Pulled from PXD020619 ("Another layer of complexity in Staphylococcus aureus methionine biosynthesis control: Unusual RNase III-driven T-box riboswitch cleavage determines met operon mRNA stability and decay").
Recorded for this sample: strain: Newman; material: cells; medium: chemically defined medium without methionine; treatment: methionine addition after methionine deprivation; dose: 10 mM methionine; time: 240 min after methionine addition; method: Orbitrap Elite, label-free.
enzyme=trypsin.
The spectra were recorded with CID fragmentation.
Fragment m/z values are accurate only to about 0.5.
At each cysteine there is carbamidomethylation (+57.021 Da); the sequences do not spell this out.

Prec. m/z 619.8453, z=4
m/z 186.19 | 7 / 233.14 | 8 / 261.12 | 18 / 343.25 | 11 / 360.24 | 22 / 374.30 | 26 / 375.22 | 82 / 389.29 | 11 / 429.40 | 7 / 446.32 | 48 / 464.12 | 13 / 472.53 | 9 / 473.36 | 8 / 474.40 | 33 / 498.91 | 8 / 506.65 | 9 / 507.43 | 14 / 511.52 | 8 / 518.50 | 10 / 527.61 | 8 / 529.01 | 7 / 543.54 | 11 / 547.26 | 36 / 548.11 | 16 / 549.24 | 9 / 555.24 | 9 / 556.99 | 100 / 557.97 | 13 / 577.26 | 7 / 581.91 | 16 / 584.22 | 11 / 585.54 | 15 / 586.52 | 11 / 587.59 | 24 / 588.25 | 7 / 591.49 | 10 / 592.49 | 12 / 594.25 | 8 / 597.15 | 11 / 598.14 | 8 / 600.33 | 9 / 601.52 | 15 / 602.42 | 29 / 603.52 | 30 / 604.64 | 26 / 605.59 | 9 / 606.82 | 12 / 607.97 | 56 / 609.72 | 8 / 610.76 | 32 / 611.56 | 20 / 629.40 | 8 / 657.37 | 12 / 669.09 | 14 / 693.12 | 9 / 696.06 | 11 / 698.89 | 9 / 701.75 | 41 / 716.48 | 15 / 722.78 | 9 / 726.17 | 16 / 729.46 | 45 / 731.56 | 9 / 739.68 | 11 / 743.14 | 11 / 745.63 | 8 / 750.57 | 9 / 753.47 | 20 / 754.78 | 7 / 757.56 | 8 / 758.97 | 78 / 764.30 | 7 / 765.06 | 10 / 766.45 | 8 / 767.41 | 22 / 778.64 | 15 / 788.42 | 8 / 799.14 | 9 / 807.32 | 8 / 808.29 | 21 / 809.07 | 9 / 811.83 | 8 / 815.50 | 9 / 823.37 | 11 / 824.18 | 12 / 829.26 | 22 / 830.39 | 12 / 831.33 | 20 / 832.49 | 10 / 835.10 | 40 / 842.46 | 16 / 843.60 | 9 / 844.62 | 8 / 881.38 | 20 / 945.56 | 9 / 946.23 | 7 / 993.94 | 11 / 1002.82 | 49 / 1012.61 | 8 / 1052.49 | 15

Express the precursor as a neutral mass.
2475.352 Da, obtained as 4 × (m/z − 1.00728).

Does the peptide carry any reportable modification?
Negative.

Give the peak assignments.
y2 261.12
y3 374.30
y6 716.48
y7 831.33
y20^3+ 758.97
b15^2+ 823.37
b17^2+ 945.56
b18^2+ 1002.82
b19^3+ 701.75
y7 M+1 832.49

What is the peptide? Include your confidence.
{"TTVVIVDTHKPELVLDENVLNK": "90%"}